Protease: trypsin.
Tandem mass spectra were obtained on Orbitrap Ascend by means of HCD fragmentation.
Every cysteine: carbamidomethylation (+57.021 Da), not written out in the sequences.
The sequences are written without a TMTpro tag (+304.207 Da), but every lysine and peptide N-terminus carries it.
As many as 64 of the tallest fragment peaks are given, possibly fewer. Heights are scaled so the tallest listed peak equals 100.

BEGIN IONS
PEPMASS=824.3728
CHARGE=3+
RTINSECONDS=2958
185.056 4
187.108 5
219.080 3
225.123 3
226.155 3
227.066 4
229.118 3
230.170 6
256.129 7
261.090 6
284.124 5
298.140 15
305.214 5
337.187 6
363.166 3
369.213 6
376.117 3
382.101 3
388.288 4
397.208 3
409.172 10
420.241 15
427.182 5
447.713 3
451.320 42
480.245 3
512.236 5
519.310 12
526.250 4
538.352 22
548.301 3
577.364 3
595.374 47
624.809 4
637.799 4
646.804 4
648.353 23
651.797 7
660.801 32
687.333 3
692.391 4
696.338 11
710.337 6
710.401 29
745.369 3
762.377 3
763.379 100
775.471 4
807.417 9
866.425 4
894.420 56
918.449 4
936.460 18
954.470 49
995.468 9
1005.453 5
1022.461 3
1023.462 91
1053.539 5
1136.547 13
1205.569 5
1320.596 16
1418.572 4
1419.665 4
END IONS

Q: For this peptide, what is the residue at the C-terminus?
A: K, lysine.

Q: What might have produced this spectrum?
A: DVEDMELS(ph)DVEDDGSK
Reliability: 0.99

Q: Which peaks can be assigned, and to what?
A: 229.118 = int(VE), 261.090 = int(ME), 305.214 = intact tag, 376.117 = int(EDM), 382.101 = int(S(ph)DV), 420.241 = b1, 451.320 = y1, 519.310 = b2, 538.352 = y2, 577.364 = y3-H2O, 595.374 = y3, 648.353 = b3, 692.391 = y4-H2O, 710.401 = y4, 745.369 = b4-H2O, 763.379 = b4, 807.417 = y5-H2O, 866.425 = a5, 894.420 = b5, 936.460 = y6-H2O, 954.470 = y6, 995.468 = a6, 1005.453 = b6-H2O, 1023.462 = b6, 1053.539 = y7, 1136.547 = b7, 1205.569 = b8-H3PO4, 1320.596 = b9-H3PO4, 1418.572 = b9, 1419.665 = b10-H3PO4

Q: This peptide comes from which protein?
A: Regulation of nuclear pre-mRNA domain-containing protein 2 (RPRD2, Q5VT52), residues 367 to 382.

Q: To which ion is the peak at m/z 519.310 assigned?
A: Ion: b2. m/z: 519.310. Corresponds to the first 2 residues (DV), charge 1+.

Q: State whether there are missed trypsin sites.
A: No missed sites.

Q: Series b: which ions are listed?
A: b1, b2, b3, b4, b5, b6, b7 and b9.